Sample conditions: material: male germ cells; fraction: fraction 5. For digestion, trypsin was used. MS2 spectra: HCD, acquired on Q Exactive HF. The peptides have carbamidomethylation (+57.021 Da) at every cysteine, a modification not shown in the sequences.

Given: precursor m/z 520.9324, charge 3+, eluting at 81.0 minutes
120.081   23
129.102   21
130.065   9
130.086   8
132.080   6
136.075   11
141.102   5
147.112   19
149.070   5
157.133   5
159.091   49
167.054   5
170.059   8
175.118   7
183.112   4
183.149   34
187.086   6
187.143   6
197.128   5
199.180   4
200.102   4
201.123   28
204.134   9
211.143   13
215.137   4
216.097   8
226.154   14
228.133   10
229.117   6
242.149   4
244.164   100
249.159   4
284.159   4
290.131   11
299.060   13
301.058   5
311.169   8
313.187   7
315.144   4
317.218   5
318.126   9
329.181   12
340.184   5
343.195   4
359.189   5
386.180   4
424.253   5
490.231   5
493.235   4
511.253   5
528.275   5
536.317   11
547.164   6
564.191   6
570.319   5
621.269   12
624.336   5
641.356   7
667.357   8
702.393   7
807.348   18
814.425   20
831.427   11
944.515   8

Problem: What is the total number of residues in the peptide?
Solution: It has 13 residues.

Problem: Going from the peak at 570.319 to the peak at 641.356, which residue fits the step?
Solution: The gap equals 71.037 and corresponds to alanine (A), which has a residue mass of 71.037.

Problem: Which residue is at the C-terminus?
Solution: K = lysine.

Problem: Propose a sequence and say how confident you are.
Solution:
1) INTLQAIWMMDPK, confident

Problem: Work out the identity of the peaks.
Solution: 147.11 [y1] | 244.16 [y2] | 359.19 [y3] | 490.23 [y4] | 621.27 [y5] | 807.35 [y6] | 228.13 [b2] | 329.18 [b3] | 570.32 [b5] | 641.36 [b6] | 129.10 [y1-H2O] | 130.09 [y1-NH3] | 226.15 [y2-H2O] | 311.17 [b3-H2O] | 424.25 [b4-H2O] | 624.34 [b6-NH3] | 313.19 [internal-LQA] | 343.20 [internal-TLQ] | 564.19 [internal-WMMD] | 159.09 [W immonium]

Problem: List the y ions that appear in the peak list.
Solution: y1, y2, y3, y4, y5 and y6.

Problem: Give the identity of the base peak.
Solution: The annotation at m/z 244.164 is y2, which stands for the last 2 residues (PK), charge 1+.